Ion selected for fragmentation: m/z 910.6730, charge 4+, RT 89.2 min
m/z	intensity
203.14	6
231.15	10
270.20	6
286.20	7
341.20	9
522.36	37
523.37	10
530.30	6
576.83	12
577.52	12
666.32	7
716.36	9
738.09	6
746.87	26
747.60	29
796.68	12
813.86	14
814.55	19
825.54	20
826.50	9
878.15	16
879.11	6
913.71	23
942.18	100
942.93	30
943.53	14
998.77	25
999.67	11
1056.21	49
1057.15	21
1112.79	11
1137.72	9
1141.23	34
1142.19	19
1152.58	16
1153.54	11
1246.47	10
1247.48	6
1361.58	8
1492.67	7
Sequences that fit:
* TEPMAWNETADLGLDIGAQGEALGYRQDDPSYR | 0.90
Mods: none; Molecular formula: C156H235N43O56S; Matched intensity: 56%; Cleavages seen: 13 of 32; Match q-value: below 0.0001; Precursor neutral mass: 3638.663 Da
Labelled peaks: 942.18 y(17)++; 1056.21 y(19)++; 522.36 y(4)+; 1141.23 y(21)++; 998.77 y(18)++ or b(19)-H2O++; 913.71 y(16)++; 878.15 y(15)++; 813.86 y(14)++; 943.53 b(18)++; 1112.79 y(20)++; 523.37 y(4)+ isotope; 231.15 b(2)+; 1246.47 b(11)+; 716.36 b(6)+; 666.32 y(18)+++; 1247.48 b(11)+ isotope; 530.30 b(5)+; 203.14 a(2)+

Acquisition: Sample origin: Mus musculus. Brain subcellular fractionation gave CHAPS-solubilised synaptic membranes; co-IP used anti-CTNND2 or IgG cross-linked to protein G magnetic beads; on-bead trypsin/LysC digestion; C18 StageTip desalting; LC-MS/MS on an Orbitrap Fusion. Experimental condition: strain: Swiss; material: brain synaptic membrane fraction; time: postnatal day 15. Proteolysis: trypsin. The spectra come from Orbitrap Fusion, and fragmentation was by HCD. Fragment m/z values are accurate only to about 0.5.